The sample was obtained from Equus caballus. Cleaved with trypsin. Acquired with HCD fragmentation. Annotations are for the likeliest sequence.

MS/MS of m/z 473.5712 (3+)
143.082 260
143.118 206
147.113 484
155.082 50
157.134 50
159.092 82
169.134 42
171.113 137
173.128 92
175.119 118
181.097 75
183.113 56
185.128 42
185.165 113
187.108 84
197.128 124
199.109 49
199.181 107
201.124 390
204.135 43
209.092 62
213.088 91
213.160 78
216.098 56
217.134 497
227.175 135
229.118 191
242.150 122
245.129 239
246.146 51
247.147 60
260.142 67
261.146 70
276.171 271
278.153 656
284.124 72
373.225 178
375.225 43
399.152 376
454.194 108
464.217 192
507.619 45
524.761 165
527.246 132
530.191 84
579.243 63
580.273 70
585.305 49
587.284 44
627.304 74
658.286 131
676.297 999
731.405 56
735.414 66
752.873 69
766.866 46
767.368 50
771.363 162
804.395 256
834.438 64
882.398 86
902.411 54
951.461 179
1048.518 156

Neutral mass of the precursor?
The expression (m/z − 1.00728) × 3 evaluates to 1417.692 Da.

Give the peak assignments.
y_1	147.11
y_2	278.15
y_4	464.22
y_5	579.24
y_6	676.30
y_7	804.40
y_8	951.46
y_9	1048.52
y_9^2	524.76
b_2	143.08
b_3	242.15
y_2-H2O	260.14
y_6-H2O	658.29
y_10-H2O^2	580.27
AV-CO internal	143.12
AV internal	171.11
VE-CO internal	201.12
PD internal	213.09
PF-CO internal	217.13
VE internal	229.12
PF internal	245.13
FK internal	276.17
PDA internal	284.12
PFK internal	373.23
PDAD internal	399.15
PDADM internal	530.19
PFKPD internal	585.31

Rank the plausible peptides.
AAVEPFKPDADMK (secure, 99%)